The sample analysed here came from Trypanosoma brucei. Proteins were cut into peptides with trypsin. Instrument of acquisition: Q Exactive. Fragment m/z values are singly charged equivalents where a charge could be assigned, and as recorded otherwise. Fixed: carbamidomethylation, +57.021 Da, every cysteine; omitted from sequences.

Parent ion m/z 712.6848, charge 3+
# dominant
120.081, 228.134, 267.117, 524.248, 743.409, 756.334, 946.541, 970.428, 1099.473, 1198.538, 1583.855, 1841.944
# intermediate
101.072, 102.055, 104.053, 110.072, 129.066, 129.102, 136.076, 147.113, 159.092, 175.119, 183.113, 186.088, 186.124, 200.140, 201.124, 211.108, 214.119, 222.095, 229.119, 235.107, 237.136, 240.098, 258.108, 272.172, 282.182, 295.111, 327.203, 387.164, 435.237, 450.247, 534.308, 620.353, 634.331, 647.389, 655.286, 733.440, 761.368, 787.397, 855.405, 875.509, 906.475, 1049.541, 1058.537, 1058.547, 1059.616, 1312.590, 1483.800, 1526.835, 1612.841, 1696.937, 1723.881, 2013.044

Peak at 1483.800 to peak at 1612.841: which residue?
The difference is 129.041, which corresponds to glutamate (E), residue mass 129.043.

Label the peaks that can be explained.
101.072 Imm-Q; 102.055 Imm-E; 104.053 Imm-M; 110.072 Imm-H; 136.076 Imm-Y; 175.119 y1; 267.117 a2; 272.172 y2; 295.111 b2; 435.237 y3; 534.308 y4; 647.389 y5; 875.509 y7; 946.541 y8; 1059.616 y9; 1483.800 y13; 1612.841 y14; 1723.881 y15-NH3; 1841.944 y16

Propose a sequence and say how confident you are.
1) MYTQETGEHIAEVIVYPR (99%)

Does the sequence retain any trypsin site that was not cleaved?
No missed sites.

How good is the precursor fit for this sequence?
By calculation the m/z is 712.6859, which means an error of -1.5 ppm.